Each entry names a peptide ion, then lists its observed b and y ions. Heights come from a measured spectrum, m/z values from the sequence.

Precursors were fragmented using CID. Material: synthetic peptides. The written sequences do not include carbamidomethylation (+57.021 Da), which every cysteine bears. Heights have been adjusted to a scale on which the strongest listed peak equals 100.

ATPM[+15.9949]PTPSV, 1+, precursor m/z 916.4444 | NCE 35
270.145 1 b3
302.171 7 y3
403.219 1 y4
417.180 1 b4
500.271 25 y5
514.233 1 b5
615.281 5 b6
647.307 1 y6
712.333 1 b7
744.360 100 y7
799.365 2 b8
845.407 1 y8

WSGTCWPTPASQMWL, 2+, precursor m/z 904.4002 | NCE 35
274.119 1 b2
318.181 15 y2
331.140 2 b3
432.188 2 b4
449.222 6 y3
577.280 5 y4
592.218 21 b5
664.312 23 y5
735.349 7 y6
778.298 61 b6
832.402 100 y7
875.350 15 b7
933.450 6 y8
976.398 79 b8
1030.503 92 y9
1144.488 35 b10
1216.582 48 y10
1231.520 9 b11
1359.579 10 b12
1376.613 5 y11
1477.660 1 y12
1490.619 64 b13
1534.682 1 y13
1676.698 3 b14

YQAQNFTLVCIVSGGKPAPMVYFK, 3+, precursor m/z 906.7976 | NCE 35
278.660 1 y4++
292.129 4 b2
294.181 1 y2
344.180 1 y5++
363.166 2 b3
428.225 1 y7++
457.245 1 y3
476.752 1 y8++
491.225 1 b4
540.799 1 y9++
556.313 1 y4
569.310 1 y10++
597.821 1 y11++
605.268 1 b5
641.337 1 y12++
687.353 1 y5
690.871 1 y13++
747.413 1 y14++
752.336 1 b6
784.406 1 y6
827.428 7 y15++
876.962 9 y16++
932.475 1 b17++
933.504 8 y17++
952.496 5 y8
966.468 1 b8
984.028 28 y18++
1016.520 1 b19++
1057.562 17 y19++
1065.536 1 b9
1080.591 1 y9
1082.040 1 b20++
1114.584 26 y20++
1131.574 1 b21++
1137.613 1 y10
1178.613 22 y21++
1194.634 1 y11
1214.132 100 y22++
1225.567 1 b10
1278.161 1 y23++
1281.666 1 y12
1338.651 1 b11
1380.734 1 y13
1437.719 1 b12
1493.818 1 y14
1524.752 1 b13
1581.773 1 b14
1638.794 1 b15
1653.849 1 y15
1752.918 1 y16
1766.889 1 b16
1934.979 1 b18
1967.049 1 y18

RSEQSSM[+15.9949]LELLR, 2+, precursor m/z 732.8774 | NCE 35
244.140 13 b2
288.203 6 y2
338.156 4 b6++
373.183 53 b3
401.287 89 y3
439.244 18 y7++
468.216 11 b8++
482.760 5 y8++
501.242 14 b4
530.330 18 y4
532.737 17 b9++
588.274 27 b5
589.280 25 b10++
611.311 4 y10++
643.414 24 y5
675.306 21 b6
790.449 6 y6
822.341 15 b7
877.481 10 y7
935.425 9 b8
964.513 12 y8
1064.468 100 b9
1092.572 53 y9
1177.552 22 b10
1221.614 4 y10
1290.636 66 b11
1308.646 32 y11

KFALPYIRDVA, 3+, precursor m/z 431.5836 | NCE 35
174.108 1 b3++
189.123 1 y2
230.629 1 y4++
230.650 1 b4++
276.171 1 b2
279.176 12 b5++
287.171 10 y5++
304.150 15 y3
347.208 12 b3
360.708 8 b6++
368.703 9 y6++
417.229 43 y7++
417.250 43 b7++
460.251 57 y4
460.292 57 b4
495.300 8 b8++
509.290 1 y9++
552.814 20 b9++
557.345 31 b5
573.336 44 y5
582.824 3 y10++
602.348 100 b10++
720.408 20 b6
736.399 10 y6
833.452 1 y7
833.492 1 b7
946.536 1 y8

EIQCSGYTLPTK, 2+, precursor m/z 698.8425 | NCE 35
243.134 2 b2
248.160 3 y2
345.213 100 y3
371.193 5 b3
390.219 1 y7++
433.735 1 y8++
458.297 30 y4
531.223 3 b4
559.345 30 y5
577.779 59 y10++
618.255 3 b5
634.321 4 y11++
675.277 2 b6
722.408 10 y6
779.430 29 y7
838.340 5 b7
866.462 30 y8
939.388 9 b8
1026.492 38 y9
1052.472 30 b9
1149.525 1 b10
1154.551 9 y10
1250.572 2 b11
1267.635 1 y11

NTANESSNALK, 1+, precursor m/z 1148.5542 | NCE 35
331.234 5 y3
401.178 4 b4
445.277 20 y4
530.221 24 b5
532.309 40 y5
617.253 8 b6
619.341 86 y6
704.285 10 b7
748.384 35 y7
818.328 20 b8
862.427 58 y8
889.365 100 b9
933.464 76 y9
1002.449 45 b10
1034.511 31 y10

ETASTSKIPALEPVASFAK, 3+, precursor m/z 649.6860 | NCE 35
183.113 1 y3++
218.150 1 y2
231.098 2 b2
262.147 1 y5++
302.135 2 b3
353.174 2 b7++
360.208 53 y7++
365.218 4 y3
389.167 2 b4
409.716 1 b8++
424.729 4 y8++
452.250 6 y4
458.243 1 b9++
481.271 4 y9++
490.214 2 b5
523.287 14 y5
550.303 10 b11++
565.316 55 y11++
614.825 41 b12++
622.356 21 y6
663.351 1 b13++
705.341 1 b7
719.409 100 y7
729.422 16 y14++
748.404 3 b15++
779.946 15 y15++
791.920 3 b16++
818.425 15 b8
823.462 16 y16++
848.451 16 y8
858.980 31 y17++
865.454 2 b17++
900.973 4 b18++
909.504 3 y18++
915.478 1 b9
961.535 4 y9
986.515 3 b10
1032.572 2 y10
1099.599 2 b11
1129.625 3 y11
1228.642 6 b12
1242.709 1 y12

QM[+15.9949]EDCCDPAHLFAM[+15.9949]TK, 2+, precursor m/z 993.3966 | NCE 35
395.196 5 y3
405.144 3 b3
466.233 8 y4
516.271 1 y9++
520.171 7 b4
613.301 17 y5
630.708 1 b10++
653.800 2 y11++
680.201 6 b5
687.250 1 b11++
726.385 15 y6
733.815 56 y12++
791.328 12 y13++
796.302 1 b13++
840.232 2 b6
855.850 6 y14++
863.444 12 y7
869.820 2 b14++
920.344 28 b15++
929.367 23 y15++
934.482 2 y8
955.259 26 b7
1031.534 100 y9
1052.312 1 b8
1123.349 2 b9
1146.561 4 y10
1260.408 3 b10
1306.592 3 y11
1373.492 4 b11
1466.623 13 y12
1520.560 1 b12
1581.649 1 y13
1591.597 2 b13
1710.692 1 y14
1738.633 1 b14
1839.681 1 b15

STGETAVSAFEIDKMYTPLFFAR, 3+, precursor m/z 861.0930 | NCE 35
246.108 1 b3
246.156 1 y2
327.192 2 y5++
375.151 12 b4
375.719 12 y6++
393.224 3 y3
426.242 5 y7++
476.199 6 b5
507.774 2 y8++
540.293 13 y4
547.236 9 b6
573.294 3 y9++
637.342 5 y10++
646.304 11 b7
653.377 7 y5
694.855 7 y11++
718.849 8 b14++
733.336 10 b8
750.430 69 y6
751.397 22 y12++
784.369 13 b15++
804.373 8 b9
851.477 71 y7
865.901 3 b16++
889.453 23 y14++
916.425 28 b17++
924.971 24 y15++
951.442 8 b10
964.951 3 b18++
968.487 100 y16++
1014.541 35 y8
1018.021 92 y17++
1021.493 8 b19++
1053.540 54 y18++
1080.484 6 b11
1104.064 86 y19++
1145.581 6 y9
1168.561 17 b21++
1168.585 17 y20++
1193.568 5 b12
1197.096 85 y21++
1204.080 7 b22++
1247.620 1 y22++
1273.676 1 y10
1308.595 4 b13
1388.703 1 y11
1436.690 2 b14
1501.787 1 y12
1567.731 2 b15
1630.830 1 y13
1730.794 1 b16
1777.898 1 y14
1831.842 2 b17

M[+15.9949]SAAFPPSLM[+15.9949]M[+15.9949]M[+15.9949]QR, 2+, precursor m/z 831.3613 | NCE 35
235.075 1 b2
303.178 1 y2
306.112 2 b3
377.149 4 b4
450.213 1 y3
472.704 1 y7++
521.230 1 y8++
524.217 16 b5
569.756 23 y9++
597.248 1 y4
621.270 2 b6
643.291 6 y10++
678.809 2 y11++
714.328 3 y12++
718.323 5 b7
744.284 4 y5
757.844 1 y13++
805.355 1 b8
857.368 1 y6
918.439 1 b9
944.400 1 y7
1041.453 5 y8
1065.474 1 b10
1138.505 100 y9
1212.510 1 b11
1285.574 7 y10
1356.611 2 y11
1359.545 1 b12
1427.648 1 y12
1487.604 1 b13
1514.680 1 y13